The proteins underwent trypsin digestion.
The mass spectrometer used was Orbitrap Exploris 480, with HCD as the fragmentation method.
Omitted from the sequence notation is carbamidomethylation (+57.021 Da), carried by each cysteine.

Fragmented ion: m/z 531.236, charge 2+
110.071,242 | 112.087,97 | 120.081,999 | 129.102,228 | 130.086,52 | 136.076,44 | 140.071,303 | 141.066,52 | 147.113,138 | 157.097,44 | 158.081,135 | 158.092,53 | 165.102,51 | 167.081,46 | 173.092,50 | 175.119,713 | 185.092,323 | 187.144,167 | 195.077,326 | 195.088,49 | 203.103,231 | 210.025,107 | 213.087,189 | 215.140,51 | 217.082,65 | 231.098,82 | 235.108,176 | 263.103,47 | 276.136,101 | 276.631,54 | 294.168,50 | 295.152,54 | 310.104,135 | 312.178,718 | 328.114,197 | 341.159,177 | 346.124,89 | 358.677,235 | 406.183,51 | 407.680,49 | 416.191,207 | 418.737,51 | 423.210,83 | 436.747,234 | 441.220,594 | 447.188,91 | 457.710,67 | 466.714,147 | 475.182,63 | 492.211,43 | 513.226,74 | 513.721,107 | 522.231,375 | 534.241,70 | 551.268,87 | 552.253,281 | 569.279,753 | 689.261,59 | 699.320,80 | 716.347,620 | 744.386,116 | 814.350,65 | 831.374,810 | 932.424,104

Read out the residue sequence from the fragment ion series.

The neutral mass calculated from the precursor m/z 531.236 and charge 2+ is 1060.457 Da.

y series read C-terminus first; origin at water plus a proton (19.018):
y1 175.119: +156.101 = R
y2 312.178: +137.059 = H
y3 441.220: +129.042 = E
y4 569.279: +128.059 = Q
y5 716.347: +147.068 = F
y6 831.374: +115.027 = D
y7 932.424: +101.050 = T
Between the last y ion and the whole peptide (MH+): 129.04 = E

b series from the N-terminal end, starting value H+ (1.007):
b2 231.098: +230.091 = tentatively E + T, or M + V, order unknown
b3 346.124: +115.026 = D

The peptide assignment is ETDFQEHR, for which the calculated mass is 1060.457 Da.

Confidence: 99%
Peak annotations: 110.071 imm H; 112.087 imm R-17; 120.081 imm F; 158.092 y1-17; 175.119 y1; 203.103 a2; 213.087 b2-18; 217.082 internal TD; 231.098 b2; 235.108 internal DF-28; 263.103 internal DF; 276.136 y4-18(2+); 276.631 y4-17(2+); 294.168 y2-18; 295.152 y2-17; 312.178 y2; 328.114 b3-18; 346.124 b3; 358.677 y5(2+); 407.680 y6-17(2+); 416.191 y6(2+); 423.210 y3-18; 441.220 y3; 457.710 y7-18(2+); 466.714 y7(2+); 475.182 b4-18; 492.211 internal TDFQ; 522.231 precursor-18(2+); 551.268 y4-18; 552.253 y4-17; 569.279 y4; 699.320 y5-17; 716.347 y5; 814.350 y6-17; 831.374 y6; 932.424 y7